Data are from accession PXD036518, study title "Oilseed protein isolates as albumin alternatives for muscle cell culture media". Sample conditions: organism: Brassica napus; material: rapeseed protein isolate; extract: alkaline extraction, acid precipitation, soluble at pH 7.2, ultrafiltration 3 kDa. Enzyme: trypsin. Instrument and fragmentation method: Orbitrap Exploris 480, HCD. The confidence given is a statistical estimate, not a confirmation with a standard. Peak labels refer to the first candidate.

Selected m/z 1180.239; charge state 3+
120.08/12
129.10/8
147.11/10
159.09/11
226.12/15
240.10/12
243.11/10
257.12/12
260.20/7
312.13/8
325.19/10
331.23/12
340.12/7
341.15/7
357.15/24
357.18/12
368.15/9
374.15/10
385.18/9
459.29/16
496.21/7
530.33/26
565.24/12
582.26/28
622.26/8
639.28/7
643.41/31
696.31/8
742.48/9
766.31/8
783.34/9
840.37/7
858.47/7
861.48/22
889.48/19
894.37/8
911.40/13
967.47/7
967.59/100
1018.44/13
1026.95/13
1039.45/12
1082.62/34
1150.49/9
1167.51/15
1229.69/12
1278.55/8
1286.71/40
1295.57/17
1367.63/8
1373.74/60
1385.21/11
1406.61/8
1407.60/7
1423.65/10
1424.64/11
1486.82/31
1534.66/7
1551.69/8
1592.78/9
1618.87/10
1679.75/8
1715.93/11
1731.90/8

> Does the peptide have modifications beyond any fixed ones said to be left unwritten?
No reportable modification.

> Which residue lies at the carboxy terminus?
K = lysine.

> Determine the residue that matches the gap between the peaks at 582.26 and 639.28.
With a residue mass of 57.02, glycine (G) matches the gap of 57.02.

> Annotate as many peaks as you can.
y1+ (147.11), y2+ (260.20), y3+ (331.23), y4+ (459.29), y5+ (530.33), y6+ (643.41), y7+ (742.48), y9+ (967.59), y10+ (1082.62), y11+ (1229.69), y12+ (1286.71), y13+ (1373.74), y14+ (1486.82), y16+ (1731.90), b3+ (243.11), b4+ (357.15), b6+ (582.26), b7+ (639.28), b8+ (696.31), b9+ (783.34), b10+ (911.40), b11+ (1039.45), b12+ (1167.51), b13+ (1295.57), b15+ (1551.69), b16+ (1679.75), y1-H2O+ (129.10), b4-NH3+ (340.12), b6-NH3+ (565.24), b7-NH3+ (622.26), b9-NH3+ (766.31), b10-NH3+ (894.37), b12-NH3+ (1150.49), b13-NH3+ (1278.55), b14-NH3+ (1406.61), b15-NH3+ (1534.66), int PQ (226.12), int QQ (257.12), int PQV (325.19), int DPQ (341.15), int QNM (374.15), int QQQ (385.18), immonium F (120.08)

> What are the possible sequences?
* AGNNPQGGSQQQQQQQQNMLSGFDPQVLAQALK (high, 99%)